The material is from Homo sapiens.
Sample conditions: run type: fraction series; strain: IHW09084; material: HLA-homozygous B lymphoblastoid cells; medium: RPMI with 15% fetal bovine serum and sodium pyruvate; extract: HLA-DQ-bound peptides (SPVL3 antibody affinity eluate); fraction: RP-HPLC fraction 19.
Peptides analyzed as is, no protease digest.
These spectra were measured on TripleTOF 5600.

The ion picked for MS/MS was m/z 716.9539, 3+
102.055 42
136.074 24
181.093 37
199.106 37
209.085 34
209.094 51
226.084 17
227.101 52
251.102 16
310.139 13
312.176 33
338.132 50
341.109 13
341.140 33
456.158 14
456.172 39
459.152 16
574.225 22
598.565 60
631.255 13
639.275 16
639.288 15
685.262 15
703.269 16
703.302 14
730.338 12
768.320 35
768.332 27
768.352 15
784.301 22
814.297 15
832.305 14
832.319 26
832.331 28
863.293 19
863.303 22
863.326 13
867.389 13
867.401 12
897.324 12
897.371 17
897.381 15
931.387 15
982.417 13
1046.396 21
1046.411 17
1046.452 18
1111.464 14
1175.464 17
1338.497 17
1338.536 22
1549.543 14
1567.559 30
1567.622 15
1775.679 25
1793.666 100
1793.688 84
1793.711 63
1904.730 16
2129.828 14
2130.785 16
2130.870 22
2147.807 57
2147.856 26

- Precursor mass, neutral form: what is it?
  Subtract 1.00728 from the m/z and multiply the result by 3: 2147.840 Da.

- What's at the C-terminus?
  H = histidine.

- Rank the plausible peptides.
  EPEPENDYEDVEEM(+15.99)DRH
P(correct): 99%
Also possible: none found

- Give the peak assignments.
    102.055 a1
  136.074 immonium Y
  199.106 a2
  209.094 b2-H2O
  227.101 b2
  312.176 y2
  338.132 b3-H2O
  456.172 int PEND
  598.565 y14+++
  685.262 y5-H2O
  703.269 y5
  768.320 y6-CH4SO
  784.301 y12++
  832.331 y6
  867.389 y7-CH4SO
  931.387 y7
  982.417 y8-CH4SO
  1046.411 y8
  1111.464 y9-CH4SO
  1175.464 y9
  1338.536 y10
  1567.622 y12
  1775.679 y14-H2O
  1793.688 y14
  1904.730 y15-H2O